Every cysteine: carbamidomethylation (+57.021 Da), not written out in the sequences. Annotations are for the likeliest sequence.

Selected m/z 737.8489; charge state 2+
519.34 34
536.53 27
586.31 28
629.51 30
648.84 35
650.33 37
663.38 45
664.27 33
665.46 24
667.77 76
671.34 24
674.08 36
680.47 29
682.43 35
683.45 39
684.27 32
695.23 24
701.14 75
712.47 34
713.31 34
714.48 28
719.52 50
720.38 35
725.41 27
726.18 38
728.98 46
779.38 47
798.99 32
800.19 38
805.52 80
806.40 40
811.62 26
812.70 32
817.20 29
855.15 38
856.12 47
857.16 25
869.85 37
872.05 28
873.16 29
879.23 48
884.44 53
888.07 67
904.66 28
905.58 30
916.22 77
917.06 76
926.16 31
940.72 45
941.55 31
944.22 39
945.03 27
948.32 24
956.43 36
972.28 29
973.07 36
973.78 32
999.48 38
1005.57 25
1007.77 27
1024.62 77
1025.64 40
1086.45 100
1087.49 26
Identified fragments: 519.34 y5, 650.33 y6, 728.98 prec-H2O++, 884.44 y8, 956.43 b9, 999.48 y9, 1086.45 y10, 1087.49 y10 M+1
Ranking:
1. GAFISN[Deamidated]FSMTVDGK - 0.70
Observed mass: 1473.683 Da

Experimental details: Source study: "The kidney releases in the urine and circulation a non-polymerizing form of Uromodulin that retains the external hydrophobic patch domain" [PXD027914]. Species sampled: Homo sapiens. Sample details: method: Orbitrap Fusion Lumos, trypsin digest, CID. Digested with trypsin. Precursors were fragmented using CID. Low-resolution MS/MS; allow 0.5 m/z on fragment masses.